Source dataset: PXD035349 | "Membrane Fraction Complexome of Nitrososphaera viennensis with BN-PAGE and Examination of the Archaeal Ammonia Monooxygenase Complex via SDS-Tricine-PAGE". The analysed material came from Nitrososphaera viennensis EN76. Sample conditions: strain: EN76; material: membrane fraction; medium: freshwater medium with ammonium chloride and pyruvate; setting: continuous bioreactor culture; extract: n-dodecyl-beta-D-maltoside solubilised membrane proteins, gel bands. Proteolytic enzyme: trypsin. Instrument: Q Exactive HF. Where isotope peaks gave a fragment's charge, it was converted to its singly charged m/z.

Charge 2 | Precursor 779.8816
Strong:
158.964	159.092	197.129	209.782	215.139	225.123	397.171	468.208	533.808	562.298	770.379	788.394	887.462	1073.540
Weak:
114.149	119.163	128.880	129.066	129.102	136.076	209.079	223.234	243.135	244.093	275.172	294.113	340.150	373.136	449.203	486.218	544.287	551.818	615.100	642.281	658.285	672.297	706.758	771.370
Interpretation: EIDGAWVPEPW(+3.99)GAK (prob. 0.40)
Assignments: y7 (788.394) | y5 (562.298) | y8 (887.462) | a2 (215.139) | y9 (1073.540) | b5-H2O (468.208) | imm W (159.092) | b4-H2O (397.171) | internal-VP (197.129) | y7-H2O (770.379) | b2-H2O (225.123) | y1-H2O (129.102) | internal-DGA (244.093) | b3-H2O (340.150) | y3 (275.172) | b7 (771.370) | b5 (486.218) | b6 (672.297) | internal-GA (129.066) | b2 (243.135)